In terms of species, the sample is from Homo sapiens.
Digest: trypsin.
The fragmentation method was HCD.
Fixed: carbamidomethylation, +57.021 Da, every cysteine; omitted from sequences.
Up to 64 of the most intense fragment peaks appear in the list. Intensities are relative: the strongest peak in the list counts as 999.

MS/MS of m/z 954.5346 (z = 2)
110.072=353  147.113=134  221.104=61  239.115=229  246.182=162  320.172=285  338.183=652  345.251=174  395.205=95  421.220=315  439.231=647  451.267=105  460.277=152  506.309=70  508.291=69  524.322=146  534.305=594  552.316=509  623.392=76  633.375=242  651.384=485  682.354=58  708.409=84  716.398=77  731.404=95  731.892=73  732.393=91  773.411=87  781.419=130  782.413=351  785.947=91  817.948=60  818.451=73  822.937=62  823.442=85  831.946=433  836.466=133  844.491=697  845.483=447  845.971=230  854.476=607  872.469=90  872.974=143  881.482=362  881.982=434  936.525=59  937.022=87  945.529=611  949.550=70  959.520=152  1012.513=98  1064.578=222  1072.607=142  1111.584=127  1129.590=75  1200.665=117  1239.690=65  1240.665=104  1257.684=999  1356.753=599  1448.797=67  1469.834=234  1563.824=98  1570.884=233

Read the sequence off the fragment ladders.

Charge 2+ and m/z 954.5346 put the neutral mass of the precursor at 1907.055 Da.

From a start of water plus a proton (19.018), the y ions read from the C-terminal end:
y1 147.113: +128.095 = K
y2 246.182: +99.069 = V
y3 345.251: +99.069 = V
y4 460.277: +115.026 = D
y6 731.404: +271.127 = tentatively D + R, order unknown
y7 844.491: +113.087 = L/I
y8 959.520: +115.029 = D
y9 1072.607: +113.087 = L/I
y10 1200.665: +128.058 = Q
y11 1257.684: +57.019 = G
y12 1356.753: +99.069 = V
y13 1469.834: +113.081 = L/I
y14 1570.884: +101.050 = T
Subtracting the last y ion from MH+: 337.18 = a stretch that the mass alone does not identify

b series, read from the N-terminus, starting from a proton (1.007):
b(n) 338.183: +337.176 = a stretch that the mass alone does not identify
b(n) 439.231: +101.048 = T
b(n) 552.316: +113.085 = L/I
b(n) 651.384: +99.068 = V
b(n) 708.409: +57.025 = G
b(n) 836.466: +128.057 = Q
b(n) 949.550: +113.084 = L/I
b(n) 1064.578: +115.028 = D
b(n) 1448.797: +384.219 = a stretch that the mass alone does not identify
b(n) 1563.824: +115.027 = D
Remaining mass between the last b ion and MH+ - H2O: 326.23 = a stretch that the mass alone does not identify

These steps get as far as <gap 337.176>TLVGQLDL<gap 271.127>DVVK, leaving the gaps open. Read L as L or I.

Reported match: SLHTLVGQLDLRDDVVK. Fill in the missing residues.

The gap of 337.176 is SLH, calculated 337.175.
The gap of 271.127 is RD, calculated 271.128.
Calculated mass 1907.048 Da; observed 1907.055 Da.

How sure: 0.99
Fragment matches:
imm H 110.07
y1 147.11
int HT-H2O 221.10
int HT 239.12
y2 246.18
b3-H2O 320.17
b3 338.18
y3 345.25
b4-H2O 421.22
b4 439.23
int HTLV 451.27
y4 460.28
a5 524.32
b5-H2O 534.31
b5 552.32
a6 623.39
b6-H2O 633.38
b6 651.38
b7 708.41
y6 731.40
b14-H2O++ 773.41
b14++ 782.41
y14++ 785.95
b8-H2O 818.45
b15-H2O++ 822.94
b15-H2O++ isotope 823.44
b15++ 831.95
b8 836.47
y7 844.49
y15-NH3++ 845.97
y15++ 854.48
b16-H2O++ 872.47
b16-NH3++ 872.97
b16++ 881.48
b16++ isotope 881.98
prec-H2O++ 945.53
b9 949.55
y8 959.52
b10 1064.58
y9 1072.61
y10 1200.67
y11-NH3 1240.67
y11 1257.68
y12 1356.75
b13 1448.80
y13 1469.83
b14 1563.82
y14 1570.88